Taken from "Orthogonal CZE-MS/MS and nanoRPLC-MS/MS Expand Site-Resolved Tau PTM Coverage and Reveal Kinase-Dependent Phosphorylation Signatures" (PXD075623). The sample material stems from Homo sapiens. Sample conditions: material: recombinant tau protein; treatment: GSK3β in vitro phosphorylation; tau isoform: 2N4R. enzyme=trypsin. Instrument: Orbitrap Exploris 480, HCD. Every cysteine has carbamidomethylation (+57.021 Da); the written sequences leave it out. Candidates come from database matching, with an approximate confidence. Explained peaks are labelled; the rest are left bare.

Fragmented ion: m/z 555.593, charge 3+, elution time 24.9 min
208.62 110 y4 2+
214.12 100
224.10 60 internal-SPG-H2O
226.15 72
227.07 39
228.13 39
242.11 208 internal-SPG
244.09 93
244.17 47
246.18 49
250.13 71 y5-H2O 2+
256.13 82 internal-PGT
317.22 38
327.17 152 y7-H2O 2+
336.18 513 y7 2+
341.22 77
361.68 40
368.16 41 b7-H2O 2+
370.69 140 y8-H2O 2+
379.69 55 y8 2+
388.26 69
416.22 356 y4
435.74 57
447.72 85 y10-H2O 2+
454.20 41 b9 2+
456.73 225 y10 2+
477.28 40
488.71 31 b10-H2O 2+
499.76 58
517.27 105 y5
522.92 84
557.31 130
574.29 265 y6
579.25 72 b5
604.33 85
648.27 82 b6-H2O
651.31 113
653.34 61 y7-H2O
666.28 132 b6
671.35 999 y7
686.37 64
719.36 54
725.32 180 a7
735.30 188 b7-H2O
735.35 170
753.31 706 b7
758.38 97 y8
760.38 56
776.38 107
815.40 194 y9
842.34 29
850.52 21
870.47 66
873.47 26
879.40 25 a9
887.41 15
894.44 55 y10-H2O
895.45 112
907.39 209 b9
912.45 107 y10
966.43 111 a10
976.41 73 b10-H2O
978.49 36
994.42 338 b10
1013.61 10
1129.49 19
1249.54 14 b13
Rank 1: DRSGYSSPGSPGTPGSR - near certain, 99%
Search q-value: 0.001
Protein match: Microtubule-associated protein tau (MAPT, P10636)
Protein positions: 510-526
Organism: Homo sapiens
Cleavage: one end was not made by the enzyme
Stretches of unproven order: D1-Y5, P14-R17